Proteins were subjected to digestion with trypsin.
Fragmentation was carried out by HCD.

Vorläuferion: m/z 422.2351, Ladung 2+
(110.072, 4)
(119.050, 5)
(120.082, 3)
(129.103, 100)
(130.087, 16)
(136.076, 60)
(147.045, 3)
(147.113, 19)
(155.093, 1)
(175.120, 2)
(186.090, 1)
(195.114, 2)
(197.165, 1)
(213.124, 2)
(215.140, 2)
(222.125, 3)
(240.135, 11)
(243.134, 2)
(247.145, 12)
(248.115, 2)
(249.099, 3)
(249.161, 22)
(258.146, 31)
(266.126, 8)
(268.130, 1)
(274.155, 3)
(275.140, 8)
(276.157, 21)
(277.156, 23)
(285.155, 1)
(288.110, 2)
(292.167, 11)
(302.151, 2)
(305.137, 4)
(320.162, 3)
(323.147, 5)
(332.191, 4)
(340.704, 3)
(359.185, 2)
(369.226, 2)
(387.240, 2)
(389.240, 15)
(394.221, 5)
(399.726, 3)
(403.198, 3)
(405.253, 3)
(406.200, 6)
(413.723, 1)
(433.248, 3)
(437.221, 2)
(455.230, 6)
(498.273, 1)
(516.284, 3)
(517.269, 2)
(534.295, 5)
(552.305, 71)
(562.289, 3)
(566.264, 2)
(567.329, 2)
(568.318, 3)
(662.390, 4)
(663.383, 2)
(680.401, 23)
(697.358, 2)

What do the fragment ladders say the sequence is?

The uncharged mass of the precursor at m/z 422.2351 (2+) is 842.456 Da.

Here is the y series, read from the C-terminus and starting from water plus a proton (19.018):
y1 147.113: +128.095 = K
y2 276.157: +129.044 = E
y3 389.240: +113.083 = L/I
y4 552.305: +163.065 = Y
y5 680.401: +128.096 = K
Going from the last y ion to the whole peptide (MH+): 163.06 = Y

b ladder from the N-terminus, baseline proton = 1.007:
b2 292.167: +291.160 = a gap that may be K + Y (this step gives no order)
b3 455.230: +163.063 = Y
b4 568.318: +113.088 = L/I
b5 697.358: +129.040 = E
Subtracting water and the last b ion from MH+: 128.09 = K

Assigned peptide YKYLEK, theoretical mass 842.454 Da. The mass differences alone cannot distinguish L from I.

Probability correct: 0.99
Peak labels: y1-H2O (129.103) | y1-NH3 (130.087) | immonium Y (136.076) | y1 (147.113) | int LE-CO (215.140) | int LE (243.134) | int YL-CO (249.161) | y2-H2O (258.146) | b2-H2O (274.155) | b2-NH3 (275.140) | y2 (276.157) | int YL (277.156) | b2 (292.167) | y5-NH3 2+ (332.191) | y5 2+ (340.704) | y3 (389.240) | int KYL (405.253) | int YLE (406.200) | parent-NH3 2+ (413.723) | b3-H2O (437.221) | b3 (455.230) | y4-H2O (534.295) | y4 (552.305) | b4 (568.318) | y5-H2O (662.390) | y5 (680.401) | b5 (697.358)